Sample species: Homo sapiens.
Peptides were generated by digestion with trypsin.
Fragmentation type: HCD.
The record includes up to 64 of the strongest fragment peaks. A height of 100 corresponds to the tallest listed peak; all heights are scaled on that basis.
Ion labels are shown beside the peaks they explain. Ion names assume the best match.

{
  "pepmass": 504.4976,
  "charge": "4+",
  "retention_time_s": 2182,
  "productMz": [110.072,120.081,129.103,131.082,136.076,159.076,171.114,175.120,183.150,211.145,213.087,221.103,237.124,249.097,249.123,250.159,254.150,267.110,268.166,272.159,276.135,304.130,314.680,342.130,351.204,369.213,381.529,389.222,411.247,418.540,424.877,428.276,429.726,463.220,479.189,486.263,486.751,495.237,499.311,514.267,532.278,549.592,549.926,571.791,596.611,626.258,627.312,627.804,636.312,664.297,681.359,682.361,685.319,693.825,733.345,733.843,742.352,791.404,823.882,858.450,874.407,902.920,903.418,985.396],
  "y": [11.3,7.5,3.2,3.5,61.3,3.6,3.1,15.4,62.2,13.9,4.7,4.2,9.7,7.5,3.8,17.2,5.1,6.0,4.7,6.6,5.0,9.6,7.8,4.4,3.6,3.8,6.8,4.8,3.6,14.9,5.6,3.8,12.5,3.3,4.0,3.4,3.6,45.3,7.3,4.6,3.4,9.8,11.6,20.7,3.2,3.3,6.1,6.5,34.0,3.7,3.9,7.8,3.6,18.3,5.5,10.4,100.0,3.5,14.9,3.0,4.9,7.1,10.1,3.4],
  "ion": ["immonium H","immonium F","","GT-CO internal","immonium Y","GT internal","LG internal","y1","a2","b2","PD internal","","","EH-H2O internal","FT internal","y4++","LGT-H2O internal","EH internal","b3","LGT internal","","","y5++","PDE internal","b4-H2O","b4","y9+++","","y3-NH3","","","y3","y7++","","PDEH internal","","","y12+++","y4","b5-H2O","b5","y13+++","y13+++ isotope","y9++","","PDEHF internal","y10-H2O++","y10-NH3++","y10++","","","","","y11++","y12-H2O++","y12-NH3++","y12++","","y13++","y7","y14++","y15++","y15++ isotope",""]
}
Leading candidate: PLGTYPDEHFTEEAPRR
Match probability: 99%
Molecular formula: C89H131N25O29
Mass error: +3.4 ppm
Share of listed intensity explained: 86%
Measured neutral mass: 2013.961 Da